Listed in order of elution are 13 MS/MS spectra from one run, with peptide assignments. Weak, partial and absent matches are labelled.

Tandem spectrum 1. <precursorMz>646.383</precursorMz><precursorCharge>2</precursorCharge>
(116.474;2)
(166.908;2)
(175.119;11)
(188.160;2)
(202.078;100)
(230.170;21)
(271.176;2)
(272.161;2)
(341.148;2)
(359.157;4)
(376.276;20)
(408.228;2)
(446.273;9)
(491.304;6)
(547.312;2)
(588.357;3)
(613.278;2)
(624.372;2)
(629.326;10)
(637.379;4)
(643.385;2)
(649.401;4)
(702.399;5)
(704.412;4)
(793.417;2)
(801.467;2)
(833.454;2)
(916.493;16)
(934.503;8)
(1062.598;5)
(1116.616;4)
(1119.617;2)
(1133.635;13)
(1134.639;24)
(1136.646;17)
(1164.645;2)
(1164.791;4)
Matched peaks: {"intact tag": 230.170, "y1": 376.276, "y5-H2O 2+": 408.228, "y2": 491.304, "b3": 588.357, "precursor-H2O 2+": 637.379, "b4": 702.399, "y4": 704.412, "b5": 801.467, "y5": 833.454, "b6": 916.493, "y6": 934.503}
Candidate peptides:
1) K(tmt)TENVDK(tmt) [more likely than not]
2) (tmt)-KTENVDK(tmt) [less likely]

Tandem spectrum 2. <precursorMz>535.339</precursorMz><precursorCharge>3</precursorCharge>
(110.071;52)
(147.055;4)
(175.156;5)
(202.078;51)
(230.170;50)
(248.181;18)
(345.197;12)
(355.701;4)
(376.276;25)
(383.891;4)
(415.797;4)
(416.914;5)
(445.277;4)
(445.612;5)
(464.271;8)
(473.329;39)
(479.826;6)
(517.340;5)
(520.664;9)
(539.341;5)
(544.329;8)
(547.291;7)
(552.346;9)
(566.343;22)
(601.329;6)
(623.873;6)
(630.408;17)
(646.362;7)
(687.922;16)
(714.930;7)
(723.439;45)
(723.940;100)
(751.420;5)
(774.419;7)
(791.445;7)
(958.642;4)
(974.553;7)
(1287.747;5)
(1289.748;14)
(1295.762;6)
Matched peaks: {"intact tag": 230.170, "b1": 345.197, "y1": 376.276, "y3 2+": 415.797, "y2": 473.329, "y4 2+": 479.826, "b3": 547.291, "b6 2+": 566.343, "y7 2+": 630.408, "b4": 646.362, "b5": 774.419, "y4": 958.642}
Candidate peptides:
1) (tmt)-DTTVQK(tmt)PK(tmt) [almost certain]

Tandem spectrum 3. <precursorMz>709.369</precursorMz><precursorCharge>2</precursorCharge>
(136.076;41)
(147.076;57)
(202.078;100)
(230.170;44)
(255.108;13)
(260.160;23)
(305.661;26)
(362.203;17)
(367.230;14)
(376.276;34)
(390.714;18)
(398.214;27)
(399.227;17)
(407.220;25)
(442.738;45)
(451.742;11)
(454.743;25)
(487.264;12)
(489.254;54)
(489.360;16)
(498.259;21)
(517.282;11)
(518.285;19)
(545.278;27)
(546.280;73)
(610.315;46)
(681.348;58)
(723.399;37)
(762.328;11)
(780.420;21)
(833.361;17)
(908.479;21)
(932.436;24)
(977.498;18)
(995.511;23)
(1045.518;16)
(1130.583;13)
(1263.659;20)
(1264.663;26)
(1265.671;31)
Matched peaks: {"imm Y": 136.076, "y1": 147.076, "intact tag": 230.170, "y2": 260.160, "b1": 367.230, "b5 2+": 390.714, "b6 2+": 454.743, "b7-H2O 2+": 489.254, "b7 2+": 498.259, "b3": 610.315, "b4": 723.399, "b5": 780.420, "b6": 908.479, "b7-H2O": 977.498, "b7": 995.511}
Candidate peptides:
1) (tmt)-HNEIGQSYLQ [almost certain]

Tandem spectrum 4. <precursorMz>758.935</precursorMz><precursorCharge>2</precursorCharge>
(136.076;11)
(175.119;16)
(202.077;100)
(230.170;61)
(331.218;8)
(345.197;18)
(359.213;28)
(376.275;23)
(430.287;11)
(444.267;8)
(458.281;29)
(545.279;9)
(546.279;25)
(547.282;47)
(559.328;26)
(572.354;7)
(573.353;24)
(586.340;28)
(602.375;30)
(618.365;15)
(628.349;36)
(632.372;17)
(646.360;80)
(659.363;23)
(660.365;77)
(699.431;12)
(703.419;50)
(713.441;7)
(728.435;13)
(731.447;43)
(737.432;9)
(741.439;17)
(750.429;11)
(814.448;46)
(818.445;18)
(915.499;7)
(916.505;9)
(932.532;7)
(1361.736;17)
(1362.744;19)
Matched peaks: {"intact tag": 230.170, "a1": 331.218, "b1": 359.213, "y1": 376.275, "a2": 430.287, "b2": 458.281, "b3": 586.340, "y3": 602.375, "y4": 703.419, "precursor-NH3 2+": 750.429, "b5": 814.448, "y5": 818.445, "b6": 915.499}
Candidate peptides:
1) (tmt)-EVQIN(deam)TPEK(tmt) [almost certain]

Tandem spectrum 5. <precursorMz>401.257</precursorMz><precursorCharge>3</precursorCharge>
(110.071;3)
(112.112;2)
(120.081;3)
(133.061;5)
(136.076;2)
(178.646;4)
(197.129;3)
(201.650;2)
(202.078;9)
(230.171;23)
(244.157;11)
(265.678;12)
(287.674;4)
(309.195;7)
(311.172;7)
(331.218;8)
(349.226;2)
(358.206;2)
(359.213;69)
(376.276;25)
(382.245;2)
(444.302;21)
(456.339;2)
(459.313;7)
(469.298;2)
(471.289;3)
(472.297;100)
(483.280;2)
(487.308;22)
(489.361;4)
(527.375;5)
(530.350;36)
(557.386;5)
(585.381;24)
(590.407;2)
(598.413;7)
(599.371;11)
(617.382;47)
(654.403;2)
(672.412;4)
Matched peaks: {"intact tag": 230.171, "y3 2+": 265.678, "y4 2+": 309.195, "a1": 331.218, "b1": 359.213, "y1": 376.276, "a2": 444.302, "y2": 459.313, "b2": 472.297, "y3": 530.350, "a3": 557.386, "b3": 585.381, "y4-H2O": 599.371, "y4": 617.382, "b4-H2O": 654.403, "b4": 672.412}
Candidate peptides:
1) (tmt)-ELLSAT(-h2o)K(tmt) [highly likely]

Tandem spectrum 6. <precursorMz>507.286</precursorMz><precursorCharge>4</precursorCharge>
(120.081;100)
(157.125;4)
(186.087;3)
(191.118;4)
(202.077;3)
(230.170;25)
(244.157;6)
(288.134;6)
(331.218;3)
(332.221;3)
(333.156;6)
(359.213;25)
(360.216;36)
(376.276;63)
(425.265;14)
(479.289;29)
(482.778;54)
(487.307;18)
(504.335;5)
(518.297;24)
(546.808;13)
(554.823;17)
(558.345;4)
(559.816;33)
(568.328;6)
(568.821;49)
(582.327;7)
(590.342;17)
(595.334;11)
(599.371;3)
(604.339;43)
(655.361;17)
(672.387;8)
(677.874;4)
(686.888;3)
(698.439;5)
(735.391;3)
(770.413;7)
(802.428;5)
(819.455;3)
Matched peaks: {"imm F": 120.081, "int. NA": 186.087, "intact tag": 230.170, "y2 2+": 244.157, "int. AFN": 333.156, "y1": 376.276, "b3 2+": 425.265, "b4 2+": 482.778, "y2": 487.307, "b5 2+": 518.297, "y3": 558.345, "b6-H2O 2+": 559.816, "b6 2+": 568.821, "b7-H2O 2+": 595.334, "b7 2+": 604.339, "y4-NH3": 655.361, "y4": 672.387, "b8 2+": 677.874, "b10 2+": 770.413, "y5-NH3": 802.428, "y5": 819.455}
Candidate peptides:
1) (tmt)-FK(tmt)DDATAFNAQ(-nh3)K(tmt) [about even]
2) (tmt)-FK(tmt)DDATAFN(-nh3)AQK(tmt) [less likely]

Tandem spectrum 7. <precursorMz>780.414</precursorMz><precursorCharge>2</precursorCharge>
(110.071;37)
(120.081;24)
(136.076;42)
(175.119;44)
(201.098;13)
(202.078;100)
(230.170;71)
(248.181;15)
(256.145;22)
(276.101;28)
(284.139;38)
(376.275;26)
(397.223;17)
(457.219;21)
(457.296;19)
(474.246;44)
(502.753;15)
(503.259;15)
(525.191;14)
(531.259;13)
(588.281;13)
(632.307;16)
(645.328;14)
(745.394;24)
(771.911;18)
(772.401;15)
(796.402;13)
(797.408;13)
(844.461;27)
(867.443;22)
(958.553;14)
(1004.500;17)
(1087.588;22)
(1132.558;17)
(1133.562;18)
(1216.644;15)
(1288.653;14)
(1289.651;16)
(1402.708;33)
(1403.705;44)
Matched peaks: {"y1": 175.119, "intact tag": 230.170, "y3-NH3": 457.219, "y3": 474.246, "b3": 531.259, "b4": 632.307, "b5": 745.394, "precursor-NH3 2+": 771.911, "b6": 844.461}
Candidate peptides:
1) (tmt)-DGETIVIEPW(ox)R [about even]
2) (tmt)-DGETIVIEP(ox)WR [less likely]

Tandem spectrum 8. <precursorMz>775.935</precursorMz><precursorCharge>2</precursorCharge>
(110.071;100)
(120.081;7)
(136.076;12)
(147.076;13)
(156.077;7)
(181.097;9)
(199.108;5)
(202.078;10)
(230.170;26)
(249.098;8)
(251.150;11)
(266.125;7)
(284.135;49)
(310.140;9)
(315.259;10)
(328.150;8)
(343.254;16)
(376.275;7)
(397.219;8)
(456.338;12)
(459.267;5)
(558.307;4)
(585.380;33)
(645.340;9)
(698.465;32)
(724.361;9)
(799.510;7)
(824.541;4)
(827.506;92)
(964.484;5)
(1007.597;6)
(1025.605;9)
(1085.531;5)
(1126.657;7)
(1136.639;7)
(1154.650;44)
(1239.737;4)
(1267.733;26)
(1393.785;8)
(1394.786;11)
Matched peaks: {"imm H": 110.071, "y1": 147.076, "int. PT-H2O": 181.097, "int. PT": 199.108, "intact tag": 230.170, "int. LH": 251.150, "y2-H2O": 266.125, "y2": 284.135, "int. EPT-H2O": 310.140, "a1": 315.259, "int. EPT": 328.150, "b1": 343.254, "y3": 397.219, "b2": 456.338, "b3": 585.380, "b4": 698.465, "y6": 724.361, "a5": 799.510, "b5": 827.506, "b7-H2O": 1007.597, "b7": 1025.605, "a8": 1126.657, "b8-H2O": 1136.639, "b8": 1154.650, "a9": 1239.737, "b9": 1267.733}
Candidate peptides:
1) (tmt)-ILEIEPTELHQ [almost certain]

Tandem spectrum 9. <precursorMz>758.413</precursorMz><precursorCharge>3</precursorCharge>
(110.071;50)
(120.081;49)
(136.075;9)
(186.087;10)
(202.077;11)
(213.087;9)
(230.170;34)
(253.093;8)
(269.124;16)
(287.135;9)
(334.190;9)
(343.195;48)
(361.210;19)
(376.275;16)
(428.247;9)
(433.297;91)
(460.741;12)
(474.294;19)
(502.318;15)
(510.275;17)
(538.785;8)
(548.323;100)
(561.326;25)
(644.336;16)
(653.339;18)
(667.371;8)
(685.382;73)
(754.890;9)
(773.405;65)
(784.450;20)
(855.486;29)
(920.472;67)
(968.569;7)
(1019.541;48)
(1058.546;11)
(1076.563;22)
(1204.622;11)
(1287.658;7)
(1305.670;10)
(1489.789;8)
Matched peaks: {"imm Y": 136.075, "intact tag": 230.170, "b1": 361.210, "y1": 376.275, "y6 2+": 510.275, "y9-H2O 2+": 644.336, "y9 2+": 653.339, "b4": 968.569, "y6": 1019.541, "y8": 1204.622, "y9-H2O": 1287.658, "y9": 1305.670}
Candidate peptides:
1) (tmt)-MK(tmt)SYTANRN(deam)EENK(tmt) [less likely]
2) (tmt)-MK(tmt)SYTAN(deam)RNEENK(tmt) [less likely]
3) (tmt)-MK(tmt)SYTANRNEEN(deam)K(tmt) [less likely]

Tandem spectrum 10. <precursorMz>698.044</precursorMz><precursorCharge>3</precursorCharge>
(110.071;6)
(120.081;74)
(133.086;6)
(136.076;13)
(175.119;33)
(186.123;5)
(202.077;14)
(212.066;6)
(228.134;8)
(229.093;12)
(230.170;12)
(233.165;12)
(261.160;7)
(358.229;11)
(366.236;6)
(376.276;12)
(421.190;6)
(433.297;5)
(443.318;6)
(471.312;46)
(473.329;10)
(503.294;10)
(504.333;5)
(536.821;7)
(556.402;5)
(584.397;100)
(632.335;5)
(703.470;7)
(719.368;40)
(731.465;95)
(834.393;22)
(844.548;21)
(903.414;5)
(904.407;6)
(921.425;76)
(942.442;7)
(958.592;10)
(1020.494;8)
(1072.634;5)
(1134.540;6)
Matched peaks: {"imm F": 120.081, "y1": 175.119, "y3-H2O 2+": 186.123, "int. IN": 228.134, "int. NN": 229.093, "intact tag": 230.170, "int. IF-CO": 233.165, "int. IF": 261.160, "b2": 358.229, "a3": 443.318, "b3": 471.312, "y4": 503.294, "a4": 556.402, "b4": 584.397, "y5": 632.335, "a5": 703.470, "y6": 719.368, "b5": 731.465, "y7": 834.393, "b6": 844.548, "y8-H2O": 903.414, "y8-NH3": 904.407, "y8": 921.425, "b7": 958.592, "y9": 1020.494, "b8": 1072.634, "y10": 1134.540}
Candidate peptides:
1) (tmt)-GAIIFINNVSN(deam)SENTLR [almost certain]

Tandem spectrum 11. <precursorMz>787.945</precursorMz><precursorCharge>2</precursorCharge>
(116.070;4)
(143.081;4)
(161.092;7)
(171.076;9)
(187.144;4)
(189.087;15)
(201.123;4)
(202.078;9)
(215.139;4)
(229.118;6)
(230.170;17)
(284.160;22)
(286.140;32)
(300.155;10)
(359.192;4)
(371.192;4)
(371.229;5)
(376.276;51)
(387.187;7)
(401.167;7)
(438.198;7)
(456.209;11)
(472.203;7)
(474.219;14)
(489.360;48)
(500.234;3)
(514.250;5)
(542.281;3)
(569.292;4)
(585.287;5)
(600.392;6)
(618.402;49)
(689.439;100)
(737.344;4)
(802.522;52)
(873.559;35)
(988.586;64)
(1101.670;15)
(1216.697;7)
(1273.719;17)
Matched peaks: {"a2": 161.092, "b2-H2O": 171.076, "int. TL-CO": 187.144, "b2": 189.087, "int. DI-CO": 201.123, "int. TL": 215.139, "int. DI": 229.118, "intact tag": 230.170, "b3-H2O": 284.160, "int. LGD": 286.140, "int. IDA": 300.155, "b4": 359.192, "int. DALA": 371.192, "y1": 376.276, "int. TLGD": 387.187, "int. GDID": 401.167, "b5-H2O": 456.209, "b5": 474.219, "y2": 489.360, "b6-H2O": 569.292, "y3-H2O": 600.392, "y3": 618.402, "y4": 689.439, "y5": 802.522, "y6": 873.559, "y7": 988.586, "y8": 1101.670, "y9": 1216.697, "y10": 1273.719}
Candidate peptides:
1) STLGDIDALAELK(tmt) [almost certain]

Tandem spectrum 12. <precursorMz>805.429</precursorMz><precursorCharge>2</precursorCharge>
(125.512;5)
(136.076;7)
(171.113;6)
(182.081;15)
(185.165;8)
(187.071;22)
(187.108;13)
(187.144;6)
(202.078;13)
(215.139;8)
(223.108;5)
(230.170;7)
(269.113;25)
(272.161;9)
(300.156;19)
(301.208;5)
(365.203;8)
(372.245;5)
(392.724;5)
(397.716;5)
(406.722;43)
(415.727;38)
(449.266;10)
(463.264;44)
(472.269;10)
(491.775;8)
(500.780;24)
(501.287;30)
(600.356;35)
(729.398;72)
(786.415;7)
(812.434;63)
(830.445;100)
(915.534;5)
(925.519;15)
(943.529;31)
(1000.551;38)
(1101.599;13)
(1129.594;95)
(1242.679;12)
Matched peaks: {"imm Y": 136.076, "int. LG": 171.113, "y1": 182.081, "int. GE": 187.071, "int. VS": 187.108, "int. TL-CO": 187.144, "int. TL": 215.139, "intact tag": 230.170, "y2": 269.113, "int. TLG": 272.161, "int. AEV": 300.156, "b1": 301.208, "b2": 372.245, "b3": 501.287, "b4": 600.356, "b5": 729.398, "b6-H2O": 812.434, "b6": 830.445, "a7": 915.534, "b7-H2O": 925.519, "b7": 943.529, "b8": 1000.551, "a9": 1101.599, "b9": 1129.594, "b10": 1242.679}
Candidate peptides:
1) (tmt)-AAEVETLGELVSY [almost certain]

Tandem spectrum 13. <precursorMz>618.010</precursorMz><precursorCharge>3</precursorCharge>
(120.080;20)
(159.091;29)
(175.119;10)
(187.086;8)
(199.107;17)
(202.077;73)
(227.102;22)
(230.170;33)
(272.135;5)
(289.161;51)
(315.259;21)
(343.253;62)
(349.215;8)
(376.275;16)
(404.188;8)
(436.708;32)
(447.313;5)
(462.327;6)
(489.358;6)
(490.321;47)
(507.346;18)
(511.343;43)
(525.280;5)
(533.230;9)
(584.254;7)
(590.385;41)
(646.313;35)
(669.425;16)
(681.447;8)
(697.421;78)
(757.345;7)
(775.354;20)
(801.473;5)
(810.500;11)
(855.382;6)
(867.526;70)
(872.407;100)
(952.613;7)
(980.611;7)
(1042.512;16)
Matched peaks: {"imm W": 159.091, "y1": 175.119, "int. PE-CO": 199.107, "int. PE": 227.102, "intact tag": 230.170, "y2-NH3": 272.135, "y2": 289.161, "a1": 315.259, "b1": 343.253, "y3": 404.188, "y7 2+": 436.708, "b3": 511.343, "int. PAWLG": 525.280, "y4": 533.230, "int. PELEN(deam)": 584.254, "y5": 646.313, "a4": 669.425, "b4": 697.421, "y6-H2O": 757.345, "y6": 775.354, "b5": 810.500, "y7-NH3": 855.382, "b6": 867.526, "y7": 872.407, "a7": 952.613, "b7": 980.611, "y9": 1042.512}
Candidate peptides:
1) (tmt)-IPAWLGLPELEN(deam)NR [almost certain]

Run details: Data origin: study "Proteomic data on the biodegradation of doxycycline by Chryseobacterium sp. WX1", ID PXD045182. The sample derives from Chryseobacterium sp. P567. Sample conditions: strain: WX1; material: cells; time: 24 h; medium: doxycycline degradation medium. Cleaved with trypsin. The measurements used Orbitrap Exploris 480 as the mass spectrometer and HCD for fragmentation.